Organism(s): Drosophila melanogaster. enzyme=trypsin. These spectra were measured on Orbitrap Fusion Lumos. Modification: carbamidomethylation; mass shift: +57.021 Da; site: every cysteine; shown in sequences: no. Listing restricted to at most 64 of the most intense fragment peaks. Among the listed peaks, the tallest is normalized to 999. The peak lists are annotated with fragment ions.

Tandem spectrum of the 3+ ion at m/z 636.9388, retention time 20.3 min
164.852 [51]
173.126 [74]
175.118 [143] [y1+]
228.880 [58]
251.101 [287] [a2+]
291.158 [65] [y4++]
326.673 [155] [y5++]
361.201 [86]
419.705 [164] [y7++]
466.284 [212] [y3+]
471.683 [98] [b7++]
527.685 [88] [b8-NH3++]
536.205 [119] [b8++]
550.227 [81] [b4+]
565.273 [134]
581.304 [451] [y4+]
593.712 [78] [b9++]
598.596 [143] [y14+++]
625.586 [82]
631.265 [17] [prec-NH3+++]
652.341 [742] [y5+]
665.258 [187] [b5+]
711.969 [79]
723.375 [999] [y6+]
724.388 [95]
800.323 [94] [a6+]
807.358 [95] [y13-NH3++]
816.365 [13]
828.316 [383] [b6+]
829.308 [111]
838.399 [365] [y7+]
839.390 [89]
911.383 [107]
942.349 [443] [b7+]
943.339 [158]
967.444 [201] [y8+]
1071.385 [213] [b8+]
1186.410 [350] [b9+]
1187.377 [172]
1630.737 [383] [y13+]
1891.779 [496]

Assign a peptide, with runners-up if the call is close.
DYDRDYNEDAADYKR
Confidence: 99%
Runners-up: n/a